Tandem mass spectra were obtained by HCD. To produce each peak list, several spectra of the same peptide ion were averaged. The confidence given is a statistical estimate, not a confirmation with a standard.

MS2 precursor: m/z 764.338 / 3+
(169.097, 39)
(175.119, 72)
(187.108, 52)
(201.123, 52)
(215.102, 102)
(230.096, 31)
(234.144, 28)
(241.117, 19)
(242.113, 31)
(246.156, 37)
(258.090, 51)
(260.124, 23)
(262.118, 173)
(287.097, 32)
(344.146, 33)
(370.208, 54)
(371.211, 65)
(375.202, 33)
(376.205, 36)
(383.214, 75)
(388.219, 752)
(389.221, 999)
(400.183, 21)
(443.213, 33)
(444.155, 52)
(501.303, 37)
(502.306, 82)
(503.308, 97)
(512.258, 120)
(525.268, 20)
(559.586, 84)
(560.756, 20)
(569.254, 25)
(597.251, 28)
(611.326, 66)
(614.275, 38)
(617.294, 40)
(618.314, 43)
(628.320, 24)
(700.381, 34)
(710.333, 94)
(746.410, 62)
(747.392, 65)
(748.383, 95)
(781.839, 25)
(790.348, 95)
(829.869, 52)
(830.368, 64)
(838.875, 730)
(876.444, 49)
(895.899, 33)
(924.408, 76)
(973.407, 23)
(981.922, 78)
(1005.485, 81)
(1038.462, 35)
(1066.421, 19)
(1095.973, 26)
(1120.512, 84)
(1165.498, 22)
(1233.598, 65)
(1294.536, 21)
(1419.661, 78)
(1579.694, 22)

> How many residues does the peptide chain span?
Residue count: 20.

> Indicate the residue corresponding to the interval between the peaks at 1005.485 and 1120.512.
Taking the difference yields 115.027, in agreement with aspartate (D), residue mass 115.027.

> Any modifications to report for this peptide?
Yes. Mods: carboxymethylation on C8.

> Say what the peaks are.
175.119: y1, 187.108: a2, 215.102: b2, 246.156: y2, 287.097: internal DGN, 344.146: internal DLD, 383.214: y3, 400.183: internal LDGN, 443.213: b4, 512.258: y4, 560.756: y9 2+, 597.251: b6-NH3, 611.326: y5, 614.275: b6, 710.333: y12 2+, 748.383: y6, 781.839: y13-H2O 2+, 830.368: y14-H2O 2+, 876.444: y7, 973.407: y17-H2O 2+, 1005.485: y8, 1120.512: y9, 1233.598: y10, 1419.661: y12

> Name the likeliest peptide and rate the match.
VDLDGNPC[+58.0055]GELDEQHVEHAR (0.99)

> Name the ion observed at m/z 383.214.
The signal at m/z 383.214 corresponds to y3, namely the last 3 residues (HAR), charge 1+.

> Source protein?
RNA chaperone ProQ (proQ, P45577), residues 81 to 100.